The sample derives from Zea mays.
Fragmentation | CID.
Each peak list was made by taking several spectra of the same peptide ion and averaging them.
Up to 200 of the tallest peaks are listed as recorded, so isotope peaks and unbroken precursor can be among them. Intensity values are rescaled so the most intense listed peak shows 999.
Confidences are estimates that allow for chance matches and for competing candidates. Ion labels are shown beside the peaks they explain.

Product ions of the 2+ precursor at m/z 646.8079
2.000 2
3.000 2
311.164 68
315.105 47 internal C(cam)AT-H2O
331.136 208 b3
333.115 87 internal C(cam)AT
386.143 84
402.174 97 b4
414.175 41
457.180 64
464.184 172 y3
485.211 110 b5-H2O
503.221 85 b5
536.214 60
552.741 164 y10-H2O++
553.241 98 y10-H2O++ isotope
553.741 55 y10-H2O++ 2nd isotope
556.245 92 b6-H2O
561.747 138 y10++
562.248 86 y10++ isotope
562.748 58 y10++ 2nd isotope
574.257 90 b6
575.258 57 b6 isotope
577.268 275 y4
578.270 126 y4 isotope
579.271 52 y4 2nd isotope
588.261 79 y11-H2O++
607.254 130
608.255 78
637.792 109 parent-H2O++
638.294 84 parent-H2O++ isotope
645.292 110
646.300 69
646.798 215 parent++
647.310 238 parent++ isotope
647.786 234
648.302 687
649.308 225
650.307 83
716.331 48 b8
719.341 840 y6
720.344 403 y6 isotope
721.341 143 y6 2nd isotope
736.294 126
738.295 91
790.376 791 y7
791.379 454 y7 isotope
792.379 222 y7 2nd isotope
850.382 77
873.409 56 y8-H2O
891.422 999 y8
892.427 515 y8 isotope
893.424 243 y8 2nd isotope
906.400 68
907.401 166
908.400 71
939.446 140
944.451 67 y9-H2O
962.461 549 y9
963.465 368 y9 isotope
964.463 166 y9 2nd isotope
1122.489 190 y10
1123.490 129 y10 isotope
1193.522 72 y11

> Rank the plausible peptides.
1. VAC(cam)ATAAALC(cam)ER (99%)

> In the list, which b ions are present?
b3, b4, b5, b6 and b8.